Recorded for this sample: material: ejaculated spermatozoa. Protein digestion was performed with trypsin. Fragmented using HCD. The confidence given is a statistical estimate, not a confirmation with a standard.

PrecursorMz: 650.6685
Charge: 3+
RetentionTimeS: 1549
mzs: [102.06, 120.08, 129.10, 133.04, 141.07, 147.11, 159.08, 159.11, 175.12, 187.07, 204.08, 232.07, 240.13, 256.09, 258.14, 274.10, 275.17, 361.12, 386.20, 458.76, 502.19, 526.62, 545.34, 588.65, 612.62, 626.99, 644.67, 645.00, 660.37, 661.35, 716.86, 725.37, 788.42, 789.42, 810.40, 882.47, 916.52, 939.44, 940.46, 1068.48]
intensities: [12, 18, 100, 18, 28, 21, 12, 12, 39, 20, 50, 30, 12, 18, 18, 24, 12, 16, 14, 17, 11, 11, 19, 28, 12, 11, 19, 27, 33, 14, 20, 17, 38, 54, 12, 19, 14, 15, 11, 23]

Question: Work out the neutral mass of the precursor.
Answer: 1948.984 Da, obtained as 3 × (m/z − 1.00728).

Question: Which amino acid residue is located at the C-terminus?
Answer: R, arginine.

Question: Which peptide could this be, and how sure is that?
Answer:
1) AN[+0.9840]SVKQEFEKQDELKR | 99%

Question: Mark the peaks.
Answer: imm. E = 102.06, imm. F = 120.08, a2 = 159.08, y1 = 175.12, b2 = 187.07, internal-EK-H2O = 240.13, b3-H2O = 256.09, internal-EK = 258.14, b3 = 274.10, y6-NH3²⁺ = 386.20, y7²⁺ = 458.76, y4 = 545.34, y14³⁺ = 588.65, y15³⁺ = 626.99, parent-H2O³⁺ = 644.67, parent-NH3³⁺ = 645.00, y5 = 660.37, y11-NH3²⁺ = 716.86, y11²⁺ = 725.37, y6 = 788.42, y12²⁺ = 789.42, y14²⁺ = 882.47, y7 = 916.52